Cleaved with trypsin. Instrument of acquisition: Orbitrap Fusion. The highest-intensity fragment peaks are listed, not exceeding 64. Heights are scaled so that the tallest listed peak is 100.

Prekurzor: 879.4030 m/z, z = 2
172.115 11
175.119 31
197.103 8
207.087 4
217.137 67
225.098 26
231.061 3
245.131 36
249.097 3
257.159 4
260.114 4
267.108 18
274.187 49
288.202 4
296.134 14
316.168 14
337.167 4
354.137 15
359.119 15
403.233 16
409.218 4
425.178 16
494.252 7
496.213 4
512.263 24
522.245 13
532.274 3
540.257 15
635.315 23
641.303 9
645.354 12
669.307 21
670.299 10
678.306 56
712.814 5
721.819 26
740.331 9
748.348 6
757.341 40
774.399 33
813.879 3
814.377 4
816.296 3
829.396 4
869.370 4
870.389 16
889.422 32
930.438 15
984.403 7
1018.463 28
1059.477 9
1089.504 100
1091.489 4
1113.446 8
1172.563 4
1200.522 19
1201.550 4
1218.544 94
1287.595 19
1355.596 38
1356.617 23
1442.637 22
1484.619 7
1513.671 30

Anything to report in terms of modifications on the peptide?
None to report.

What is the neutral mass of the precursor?
1756.791 Da, i.e. (m/z − 1.00728) × 2.

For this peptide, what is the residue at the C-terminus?
That is arginine (R).

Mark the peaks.
175.119 is y1; 274.187 is y2; 403.233 is y3; 532.274 is y4; 645.354 is y5; 774.399 is y6; 889.422 is y7; 1018.463 is y8; 1089.504 is y9; 1218.544 is y10; 1442.637 is y12; 721.819 is y12²⁺; 1513.671 is y13; 757.341 is y13²⁺; 813.879 is y14²⁺; 245.131 is b2; 316.168 is b3; 540.257 is b5; 669.307 is b6; 740.331 is b7; 869.370 is b8; 984.403 is b9; 1113.446 is b10; 1484.619 is b13; 257.159 is y2-NH3; 1200.522 is y10-H2O; 712.814 is y12-H2O²⁺; 522.245 is b5-H2O; 217.137 is a2; 512.263 is a5; 641.303 is a6; 870.389 is precursor-H2O²⁺; 197.103 is int. SH-CO; 207.087 is int. SH-H2O; 225.098 is int. SH; 249.097 is int. HE-H2O; 267.108 is int. HE; 296.134 is int. ASH; 354.137 is int. SHE; 409.218 is int. IASH; 425.178 is int. ASHE; 814.377 is y14²⁺ M+1

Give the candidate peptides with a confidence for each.
MIASHEAEDELEEVR [99%]